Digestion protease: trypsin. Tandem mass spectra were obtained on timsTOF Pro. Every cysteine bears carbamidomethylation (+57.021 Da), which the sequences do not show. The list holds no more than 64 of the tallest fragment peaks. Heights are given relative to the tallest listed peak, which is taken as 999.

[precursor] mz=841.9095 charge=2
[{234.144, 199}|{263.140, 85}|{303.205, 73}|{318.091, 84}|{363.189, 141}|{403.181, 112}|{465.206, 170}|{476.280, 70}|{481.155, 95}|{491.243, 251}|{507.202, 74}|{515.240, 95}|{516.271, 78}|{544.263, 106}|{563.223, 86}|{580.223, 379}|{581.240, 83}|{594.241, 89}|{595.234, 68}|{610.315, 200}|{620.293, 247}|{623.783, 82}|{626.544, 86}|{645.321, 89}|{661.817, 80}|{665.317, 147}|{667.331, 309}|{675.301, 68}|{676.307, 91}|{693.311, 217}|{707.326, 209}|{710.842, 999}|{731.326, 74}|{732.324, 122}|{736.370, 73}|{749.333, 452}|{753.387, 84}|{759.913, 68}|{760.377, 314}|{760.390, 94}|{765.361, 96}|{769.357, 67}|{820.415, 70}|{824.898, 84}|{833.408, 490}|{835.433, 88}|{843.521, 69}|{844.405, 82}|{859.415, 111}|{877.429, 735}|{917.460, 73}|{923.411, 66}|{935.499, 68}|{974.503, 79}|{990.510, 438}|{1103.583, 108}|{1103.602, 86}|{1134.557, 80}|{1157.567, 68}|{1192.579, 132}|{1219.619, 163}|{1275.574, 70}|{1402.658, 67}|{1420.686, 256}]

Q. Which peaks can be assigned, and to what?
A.
y2 +SK 234.144
y3 +E 363.189
y4 +Q 491.243
y5 +E 620.293
y6 +E 749.333
y7 +K 877.429
y8 +L 990.510
y9 +L 1103.602
y11^2+ +DD 667.331
y12 +S 1420.686
y12^2+ 710.842
y13^2+ +V 760.377
b2 +YV 263.140
b4 +SD 465.206
b5 +D 580.223
b6 +L 693.311
b10 1192.579
y6-H2O 731.326
y7-H2O 859.415
y12-H2O 1402.658
b6-H2O 675.301
b8-NH3 917.460
a6 665.317
precursor-NH3^2+ 833.408

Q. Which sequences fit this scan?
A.
1. YVSDDLLKEEQESK (prob. 99%)

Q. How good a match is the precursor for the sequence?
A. We calculate m/z 841.9096, so the error is -0.1 ppm.

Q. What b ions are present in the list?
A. b2, b4, b5, b6 and b10.

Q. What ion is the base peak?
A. m/z: 710.842 | Ion: y12^2+ | Description: the last 12 residues (SDDLLKEEQESK), charge 2+